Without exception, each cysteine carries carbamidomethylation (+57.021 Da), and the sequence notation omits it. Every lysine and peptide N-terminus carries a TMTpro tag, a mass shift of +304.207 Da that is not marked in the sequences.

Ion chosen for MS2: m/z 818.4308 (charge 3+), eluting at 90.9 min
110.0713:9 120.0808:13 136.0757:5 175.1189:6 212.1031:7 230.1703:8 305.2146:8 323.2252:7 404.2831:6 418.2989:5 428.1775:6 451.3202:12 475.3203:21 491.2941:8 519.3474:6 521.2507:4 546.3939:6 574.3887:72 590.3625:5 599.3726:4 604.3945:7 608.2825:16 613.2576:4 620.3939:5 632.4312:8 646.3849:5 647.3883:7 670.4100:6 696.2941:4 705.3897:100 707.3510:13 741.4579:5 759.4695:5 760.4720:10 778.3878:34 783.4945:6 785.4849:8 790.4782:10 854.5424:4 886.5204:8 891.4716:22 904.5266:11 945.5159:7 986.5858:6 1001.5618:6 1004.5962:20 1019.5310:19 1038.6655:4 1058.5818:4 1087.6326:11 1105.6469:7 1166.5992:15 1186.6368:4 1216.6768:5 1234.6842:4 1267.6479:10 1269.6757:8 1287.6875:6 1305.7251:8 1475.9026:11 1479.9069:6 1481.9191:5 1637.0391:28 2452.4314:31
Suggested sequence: GLVPNTDGQTFQIAVSSQMR
Certainty: confident, 98%
PTMs: only the fixed ones
Molecular formula: C99[13C]7H174N28[15N]2O34S
Monoisotopic mass: 2452.2705 Da
Explained intensity: 42%
Taxon: Rattus norvegicus
Observed mass: 2452.271 Da
Residues the ladder does not order: G1-L2, P4-N5, T6-D7, S17-M19
Marked peaks:
- y(1), 175.1189
- y(4), 521.2507
- y(5), 608.2825
- y(6), 707.3510
- y(7), 778.3878
- y(8), 891.4716
- y(9), 1019.5310
- y(10), 1166.5992
- y(11), 1267.6479
- b(2), 475.3203
- b(3), 574.3887
- b(5), 785.4849
- b(7), 1001.5618
- b(8), 1058.5818
- b(9), 1186.6368
- b(10), 1287.6875
- b(10)-H2O, 1269.6757
- a(3), 546.3939
- internal PN, 212.1031
- internal PNTD, 428.1775
- internal PNTDGQ, 613.2576
- Imm-F, 120.0808
- tag ion, 305.2146

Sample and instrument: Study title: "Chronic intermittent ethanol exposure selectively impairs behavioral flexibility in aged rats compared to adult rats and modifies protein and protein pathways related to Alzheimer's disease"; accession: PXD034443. This sample is of Rattus norvegicus origin. The sample: material: hippocampus; time: young adult (8 weeks old at start); tmt mix: ethanol gavage and water gavage rats; fraction: 7. Enzymatic digestion was performed using trypsin. Spectra were acquired on Q Exactive HF.